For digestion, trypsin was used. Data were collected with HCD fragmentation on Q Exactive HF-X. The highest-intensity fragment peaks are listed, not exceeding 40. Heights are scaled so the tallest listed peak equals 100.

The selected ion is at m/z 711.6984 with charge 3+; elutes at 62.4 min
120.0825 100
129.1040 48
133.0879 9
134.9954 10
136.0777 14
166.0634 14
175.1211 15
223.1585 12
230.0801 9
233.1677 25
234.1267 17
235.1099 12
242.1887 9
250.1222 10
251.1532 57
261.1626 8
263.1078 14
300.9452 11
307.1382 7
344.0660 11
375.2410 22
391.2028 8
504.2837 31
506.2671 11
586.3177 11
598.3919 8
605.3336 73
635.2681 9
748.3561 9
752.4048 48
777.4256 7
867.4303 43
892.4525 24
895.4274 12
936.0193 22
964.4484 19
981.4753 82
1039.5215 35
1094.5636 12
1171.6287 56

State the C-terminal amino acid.
R, arginine.

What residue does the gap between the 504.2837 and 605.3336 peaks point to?
The step is 101.0499; threonine (T) has residue mass 101.0477 and matches it.

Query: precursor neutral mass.
Mass (neutral) 2132.073 Da, computed as (m/z − 1.00728) × 3.

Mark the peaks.
175.1211 y1+, 375.2410 y3+, 504.2837 y4+, 605.3336 y5+, 752.4048 y6+, 867.4303 y7+, 981.4753 y8+, 1094.5636 y9+, 242.1887 b2+, 777.4256 b7+, 892.4525 b8+, 1039.5215 b9+, 964.4484 y8-NH3+, 230.0801 internal ND, 233.1677 internal FL-CO, 235.1099 internal YA, 261.1626 internal FL, 263.1078 internal DF, 120.0825 immonium F, 136.0777 immonium Y

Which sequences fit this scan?
1) IKYATAEDFLNDFTESLR 99%

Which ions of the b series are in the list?
b2, b7, b8 and b9.

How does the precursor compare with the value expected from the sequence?
Calculated m/z 711.6881 implies an error of +14.4 ppm.

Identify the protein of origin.
Chromosomal replication initiator protein DnaA (dnaA, A0AB35FZ27, Leuconostoc gelidum), residues 175 to 192 (other genes whose proteins hold it: 1).